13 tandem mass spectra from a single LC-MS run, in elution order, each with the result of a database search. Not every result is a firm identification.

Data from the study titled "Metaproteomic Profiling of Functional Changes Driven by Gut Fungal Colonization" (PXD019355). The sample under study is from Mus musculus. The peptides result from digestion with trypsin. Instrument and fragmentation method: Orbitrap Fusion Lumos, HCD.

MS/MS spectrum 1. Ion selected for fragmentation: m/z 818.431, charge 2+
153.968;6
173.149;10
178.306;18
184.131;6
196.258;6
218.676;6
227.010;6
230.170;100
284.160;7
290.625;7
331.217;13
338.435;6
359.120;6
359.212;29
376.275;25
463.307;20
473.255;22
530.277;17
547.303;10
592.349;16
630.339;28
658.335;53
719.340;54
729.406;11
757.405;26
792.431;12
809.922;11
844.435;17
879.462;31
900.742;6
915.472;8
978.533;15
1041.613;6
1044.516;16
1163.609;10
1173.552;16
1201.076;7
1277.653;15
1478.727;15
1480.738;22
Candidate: (+229.16)-ENGQVSAEESK(+229.16) [99%]
Ion assignments:
230.170	cleaved tag
331.217	a1
359.212	b1
376.275	y1
463.307	y2
473.255	b2
530.277	b3
592.349	y3
630.339	a4
658.335	b4
729.406	a5
757.405	b5
792.431	y5
809.922	parent-NH3^2+
844.435	b6
879.462	y6
915.472	b7
978.533	y7
1044.516	b8
1163.609	y9
1173.552	b9
1277.653	y10

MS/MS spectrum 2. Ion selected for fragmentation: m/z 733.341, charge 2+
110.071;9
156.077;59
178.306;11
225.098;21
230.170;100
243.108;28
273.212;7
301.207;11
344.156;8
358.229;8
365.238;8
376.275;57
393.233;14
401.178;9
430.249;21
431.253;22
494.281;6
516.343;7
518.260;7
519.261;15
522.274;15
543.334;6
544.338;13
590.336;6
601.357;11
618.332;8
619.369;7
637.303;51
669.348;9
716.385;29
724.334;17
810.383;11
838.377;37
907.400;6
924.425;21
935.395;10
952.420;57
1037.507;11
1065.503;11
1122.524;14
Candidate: (+229.16)-YEDSNNLGTSH [99%]
Ion assignments:
110.071	immonium H
156.077	y1
225.098	y2-H2O
230.170	cleaved tag
243.108	y2
344.156	y3
365.238	a1
393.233	b1
401.178	y4
494.281	a2
522.274	b2
637.303	b3
724.334	b4
810.383	a5
838.377	b5
924.425	a6
935.395	b6-NH3
952.420	b6
1037.507	a7
1065.503	b7
1122.524	b8

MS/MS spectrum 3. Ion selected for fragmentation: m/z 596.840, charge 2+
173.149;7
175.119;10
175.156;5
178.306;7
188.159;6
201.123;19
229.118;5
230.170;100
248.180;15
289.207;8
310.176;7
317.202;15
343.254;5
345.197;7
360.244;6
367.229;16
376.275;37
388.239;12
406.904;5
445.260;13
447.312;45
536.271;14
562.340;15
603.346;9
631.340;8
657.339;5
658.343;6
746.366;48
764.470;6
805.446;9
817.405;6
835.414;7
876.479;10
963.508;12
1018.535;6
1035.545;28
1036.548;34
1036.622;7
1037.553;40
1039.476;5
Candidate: (+229.16)-SAGWDAK(+229.16) [99%]
Ion assignments:
230.170	cleaved tag
289.207	a1
317.202	b1
360.244	a2
376.275	y1
388.239	b2
445.260	b3
447.312	y2
562.340	y3
603.346	a4
631.340	b4
746.366	b5
805.446	y5
817.405	b6
876.479	y6

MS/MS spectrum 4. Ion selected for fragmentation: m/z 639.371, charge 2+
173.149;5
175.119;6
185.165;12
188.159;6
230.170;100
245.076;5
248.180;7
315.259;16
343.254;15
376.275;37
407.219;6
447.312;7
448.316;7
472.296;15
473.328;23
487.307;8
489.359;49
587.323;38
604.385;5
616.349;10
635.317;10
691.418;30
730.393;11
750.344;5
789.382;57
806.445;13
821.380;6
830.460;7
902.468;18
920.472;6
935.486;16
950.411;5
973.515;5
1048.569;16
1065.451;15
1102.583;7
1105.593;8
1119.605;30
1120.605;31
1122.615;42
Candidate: (+229.16)-LEDSDLK(+229.16) [99%]
Ion assignments:
230.170	cleaved tag
245.076	internal ED
315.259	a1
343.254	b1
376.275	y1
472.296	b2
489.359	y2
587.323	b3
604.385	y3
691.418	y4
789.382	b5
806.445	y5
902.468	b6
935.486	y6

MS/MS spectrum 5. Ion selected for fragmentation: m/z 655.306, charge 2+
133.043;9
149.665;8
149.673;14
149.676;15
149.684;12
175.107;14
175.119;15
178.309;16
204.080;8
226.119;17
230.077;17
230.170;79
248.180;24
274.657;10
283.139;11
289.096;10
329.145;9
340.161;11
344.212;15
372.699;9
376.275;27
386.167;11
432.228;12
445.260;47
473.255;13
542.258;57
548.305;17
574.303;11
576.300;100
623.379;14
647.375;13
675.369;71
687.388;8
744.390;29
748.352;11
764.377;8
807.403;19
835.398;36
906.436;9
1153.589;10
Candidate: (+229.16)-NTMVC(+57.02)AGGDGV [99%]
Ion assignments:
133.043	immonium C(cam)
175.107	y2
230.077	internal GGD
230.170	cleaved tag
289.096	internal C(+57.02)AG
329.145	y4-H2O
344.212	b1
386.167	y5-H2O
445.260	b2
548.305	a3
576.300	b3
647.375	a4
675.369	b4
807.403	a5
835.398	b5
906.436	b6

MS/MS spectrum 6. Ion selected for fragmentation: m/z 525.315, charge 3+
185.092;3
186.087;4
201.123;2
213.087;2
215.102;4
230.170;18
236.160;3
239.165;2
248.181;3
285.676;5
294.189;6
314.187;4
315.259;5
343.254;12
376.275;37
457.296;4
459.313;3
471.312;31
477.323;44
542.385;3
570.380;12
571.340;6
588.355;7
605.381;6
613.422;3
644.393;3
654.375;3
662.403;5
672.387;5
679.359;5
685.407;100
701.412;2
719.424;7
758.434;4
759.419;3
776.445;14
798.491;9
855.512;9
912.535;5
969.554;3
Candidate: (+229.16)-IQVDIGGGQTK(+229.16) [99%]
Ion assignments:
186.087	internal GQ
215.102	internal VD
230.170	cleaved tag
239.165	y2^2+
294.189	y3-H2O^2+
315.259	a1
343.254	b1
376.275	y1
459.313	y2-H2O
471.312	b2
477.323	y2
542.385	a3
570.380	b3
588.355	y3-NH3
605.381	y3
644.393	y4-H2O
662.403	y4
685.407	b4
701.412	y5-H2O
719.424	y5
758.434	y6-H2O
759.419	y6-NH3
776.445	y6
798.491	b5
855.512	b6
912.535	b7
969.554	b8

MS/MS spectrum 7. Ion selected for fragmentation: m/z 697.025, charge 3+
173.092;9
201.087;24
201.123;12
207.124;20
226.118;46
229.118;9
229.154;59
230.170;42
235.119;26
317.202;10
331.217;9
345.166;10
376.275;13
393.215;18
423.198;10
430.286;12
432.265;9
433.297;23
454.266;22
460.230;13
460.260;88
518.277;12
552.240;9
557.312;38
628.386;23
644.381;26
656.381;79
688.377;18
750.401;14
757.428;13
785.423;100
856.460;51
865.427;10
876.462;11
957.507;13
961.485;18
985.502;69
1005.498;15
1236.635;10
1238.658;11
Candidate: (+229.16)-TEPVEAEVESTPHPQPL [99%]
Ion assignments:
173.092	internal EA-CO
201.087	internal EA
201.123	internal VE-CO
207.124	internal PH-CO
226.118	internal PQ
229.118	internal VE
229.154	y2
230.170	cleaved tag
235.119	internal PH
331.217	b1
423.198	internal STPH
432.265	a2
454.266	y4
460.230	internal PHPQ
460.260	b2
557.312	b3
628.386	a4
656.381	b4
688.377	y6
757.428	a5
785.423	b5
856.460	b6
876.462	y8
957.507	a7
985.502	b7
1005.498	y9

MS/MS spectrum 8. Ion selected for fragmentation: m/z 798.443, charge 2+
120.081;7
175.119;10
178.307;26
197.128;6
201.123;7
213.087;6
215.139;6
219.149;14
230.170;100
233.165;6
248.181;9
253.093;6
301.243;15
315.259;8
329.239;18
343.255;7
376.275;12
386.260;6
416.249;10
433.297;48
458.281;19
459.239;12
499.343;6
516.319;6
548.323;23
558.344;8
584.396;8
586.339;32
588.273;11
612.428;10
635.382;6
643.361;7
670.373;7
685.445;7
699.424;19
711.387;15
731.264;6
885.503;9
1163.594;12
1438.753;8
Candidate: (+229.16)-VEQLWYN(+0.98)GK(+229.16) [99%]
Ion assignments:
230.170	cleaved tag
301.243	a1
329.239	b1
376.275	y1
433.297	y2
458.281	b2
548.323	y3
558.344	a3
586.339	b3
699.424	b4
711.387	y4
885.503	b5
1163.594	b7

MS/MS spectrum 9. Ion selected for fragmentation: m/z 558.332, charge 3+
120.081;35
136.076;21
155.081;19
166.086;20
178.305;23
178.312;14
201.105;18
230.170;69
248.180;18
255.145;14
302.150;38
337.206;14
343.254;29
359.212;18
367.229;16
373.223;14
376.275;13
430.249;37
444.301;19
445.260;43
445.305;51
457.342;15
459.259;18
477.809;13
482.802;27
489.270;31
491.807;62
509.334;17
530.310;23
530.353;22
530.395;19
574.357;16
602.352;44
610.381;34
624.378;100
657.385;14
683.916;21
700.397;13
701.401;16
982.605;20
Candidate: (+229.16)-NK(+229.16)PPSPPAFIF [40%]
Ion assignments:
120.081	immonium F
166.086	y1
230.170	cleaved tag
482.802	b5-H2O^2+
491.807	b5^2+
624.378	b8^2+
982.605	b5

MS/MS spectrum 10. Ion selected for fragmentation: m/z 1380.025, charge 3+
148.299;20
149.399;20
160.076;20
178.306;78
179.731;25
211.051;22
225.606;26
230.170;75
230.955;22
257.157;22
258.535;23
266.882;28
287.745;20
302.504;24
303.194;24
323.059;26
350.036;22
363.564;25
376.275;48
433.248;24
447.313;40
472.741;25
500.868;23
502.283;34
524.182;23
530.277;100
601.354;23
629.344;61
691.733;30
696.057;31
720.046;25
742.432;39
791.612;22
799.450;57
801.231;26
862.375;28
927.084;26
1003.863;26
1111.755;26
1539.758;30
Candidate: (+229.16)-NGEVLGWPENQWRPPLPDNYPEGIDLETDEAK(+229.16) as its M+1 isotope [60%]
Ion assignments:
230.170	cleaved tag
376.275	y1
447.313	y2
502.283	a3
530.277	b3
601.354	a4
629.344	b4
742.432	b5
799.450	b6

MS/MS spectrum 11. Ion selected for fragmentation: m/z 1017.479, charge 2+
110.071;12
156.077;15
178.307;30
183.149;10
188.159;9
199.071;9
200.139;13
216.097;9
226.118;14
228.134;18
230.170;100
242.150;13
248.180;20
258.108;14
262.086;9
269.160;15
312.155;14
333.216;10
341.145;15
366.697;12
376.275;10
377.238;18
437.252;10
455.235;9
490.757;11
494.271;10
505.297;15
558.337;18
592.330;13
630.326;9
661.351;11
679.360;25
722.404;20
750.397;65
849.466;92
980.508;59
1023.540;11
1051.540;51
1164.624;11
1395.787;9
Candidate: (+229.16)-FQSSAVMALQEAC(+57.02)EAY [99%]
Ion assignments:
216.097	internal QS
230.170	cleaved tag
242.150	internal LQ
258.108	internal QE
377.238	b1
505.297	b2
592.330	b3
661.351	b4-H2O
679.360	b4
722.404	a5
750.397	b5
849.466	b6
980.508	b7
1051.540	b8
1164.624	b9

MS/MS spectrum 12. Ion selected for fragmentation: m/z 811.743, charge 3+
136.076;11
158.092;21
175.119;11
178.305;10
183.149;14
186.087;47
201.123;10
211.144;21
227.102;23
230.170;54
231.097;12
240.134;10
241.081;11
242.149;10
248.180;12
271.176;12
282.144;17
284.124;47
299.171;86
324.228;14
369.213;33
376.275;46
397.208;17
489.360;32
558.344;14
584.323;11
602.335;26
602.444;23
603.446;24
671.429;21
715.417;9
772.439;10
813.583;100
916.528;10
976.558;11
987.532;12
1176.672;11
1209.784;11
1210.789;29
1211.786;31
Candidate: (+229.16)-DVASLGSQLQDTQELLQEET [60%]
Ion assignments:
230.170	cleaved tag
231.097	y2-H2O
584.323	b4-H2O
602.335	b4
715.417	b5
772.439	b6
987.532	b8

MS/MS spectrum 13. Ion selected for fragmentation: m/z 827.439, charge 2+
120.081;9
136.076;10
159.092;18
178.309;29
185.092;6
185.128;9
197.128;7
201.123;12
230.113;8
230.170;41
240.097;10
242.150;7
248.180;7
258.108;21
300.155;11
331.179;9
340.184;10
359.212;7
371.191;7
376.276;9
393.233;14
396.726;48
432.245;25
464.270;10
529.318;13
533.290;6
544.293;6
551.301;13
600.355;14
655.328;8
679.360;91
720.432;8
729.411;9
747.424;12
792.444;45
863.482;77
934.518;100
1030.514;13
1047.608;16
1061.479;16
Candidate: (+229.16)-YASQLAAIQEMLS [99%]
Ion assignments:
136.076	immonium Y
185.128	internal LA
201.123	y2-H2O
230.113	internal QE-CO
230.170	cleaved tag
240.097	internal QE-H2O
242.150	internal QL
258.108	internal QE
371.191	internal IQE
393.233	b1
464.270	b2
533.290	b3-H2O
551.301	b3
679.360	b4
792.444	b5
863.482	b6
934.518	b7
1047.608	b8